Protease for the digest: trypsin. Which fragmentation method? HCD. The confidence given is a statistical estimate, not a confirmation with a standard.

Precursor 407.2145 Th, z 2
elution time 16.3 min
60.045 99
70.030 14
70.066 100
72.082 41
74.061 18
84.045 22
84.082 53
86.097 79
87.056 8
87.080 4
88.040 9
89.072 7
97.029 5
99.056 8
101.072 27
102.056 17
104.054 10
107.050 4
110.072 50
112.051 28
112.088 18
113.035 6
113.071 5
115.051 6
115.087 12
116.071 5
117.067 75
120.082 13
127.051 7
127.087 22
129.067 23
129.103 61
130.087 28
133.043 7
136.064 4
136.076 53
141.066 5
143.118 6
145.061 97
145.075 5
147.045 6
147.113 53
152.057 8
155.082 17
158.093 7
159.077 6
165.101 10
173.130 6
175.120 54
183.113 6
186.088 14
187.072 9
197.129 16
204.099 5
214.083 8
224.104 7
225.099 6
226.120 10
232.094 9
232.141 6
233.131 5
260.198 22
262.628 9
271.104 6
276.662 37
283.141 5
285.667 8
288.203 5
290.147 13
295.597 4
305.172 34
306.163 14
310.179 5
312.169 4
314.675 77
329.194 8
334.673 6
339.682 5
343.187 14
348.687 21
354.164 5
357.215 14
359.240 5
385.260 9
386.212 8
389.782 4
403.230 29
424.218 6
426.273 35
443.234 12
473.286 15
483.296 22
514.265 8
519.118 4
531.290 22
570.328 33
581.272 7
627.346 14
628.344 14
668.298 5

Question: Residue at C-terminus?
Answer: It is arginine (R).

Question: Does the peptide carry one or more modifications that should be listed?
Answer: No modifications to list.

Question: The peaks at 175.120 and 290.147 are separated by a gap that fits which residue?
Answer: The separation is 115.027, consistent with aspartate (D) at residue mass 115.027.

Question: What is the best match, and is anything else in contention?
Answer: AGGPQLDR
Estimated confidence: confident

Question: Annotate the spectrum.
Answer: y1+ at 175.120, y2+ at 290.147, y3+ at 403.230, y4+ at 531.290, y5+ at 628.344, y5++ at 314.675, y6++ at 343.187, b2+ at 129.067, b3+ at 186.088, b4+ at 283.141, y4-NH3+ at 514.265, y5-NH3++ at 306.163, y6-NH3++ at 334.673, a2+ at 101.072, a3+ at 158.093, Imm-P at 70.066, Imm-Q-NH3 at 84.045, Imm-L/I at 86.097, Imm-D at 88.040, Imm-R-NH3 at 112.088

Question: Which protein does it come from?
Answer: Mitotic deacetylase-associated SANT domain protein (MIDEAS, Q6PJG2), residues 170 to 177.